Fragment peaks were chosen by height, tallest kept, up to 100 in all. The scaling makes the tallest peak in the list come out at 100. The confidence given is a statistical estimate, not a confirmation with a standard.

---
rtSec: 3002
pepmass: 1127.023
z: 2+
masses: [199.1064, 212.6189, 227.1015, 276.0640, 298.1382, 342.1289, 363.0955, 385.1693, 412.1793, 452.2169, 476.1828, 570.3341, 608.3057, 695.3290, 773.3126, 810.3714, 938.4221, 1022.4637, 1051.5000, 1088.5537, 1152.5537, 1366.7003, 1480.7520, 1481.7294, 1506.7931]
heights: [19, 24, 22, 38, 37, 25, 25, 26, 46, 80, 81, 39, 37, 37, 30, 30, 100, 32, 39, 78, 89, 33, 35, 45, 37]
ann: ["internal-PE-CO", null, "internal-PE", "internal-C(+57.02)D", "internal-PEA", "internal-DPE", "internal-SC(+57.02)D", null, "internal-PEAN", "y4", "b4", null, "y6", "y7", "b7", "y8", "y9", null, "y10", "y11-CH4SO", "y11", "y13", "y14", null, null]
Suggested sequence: ISC(+57.02)DPEANTLTIQDSGVGM(+15.99)TK
Match confidence: high
Modified residues: carbamidomethylation on C3 and oxidation on M19
Calculated monoisotopic mass: 2252.0301 Da
Matched intensity: 81%
Bonds covered: 10 of 20
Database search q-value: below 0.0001
Source protein: Histidine kinase/HSP90-like ATPase domain-containing protein (PANT1444_LOCUS3970, A0A7S0E610)
Protein's organism: Phaeocystis antarctica
Order not fixed by the main ion series: I1-D4, P5-A7, T9-L10, G16-V17, G18-K21

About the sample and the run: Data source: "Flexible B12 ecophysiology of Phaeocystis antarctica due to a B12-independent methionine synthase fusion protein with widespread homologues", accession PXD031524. Source species: Phaeocystis antarctica. Digestion: trypsin. The spectra were recorded on Q Exactive.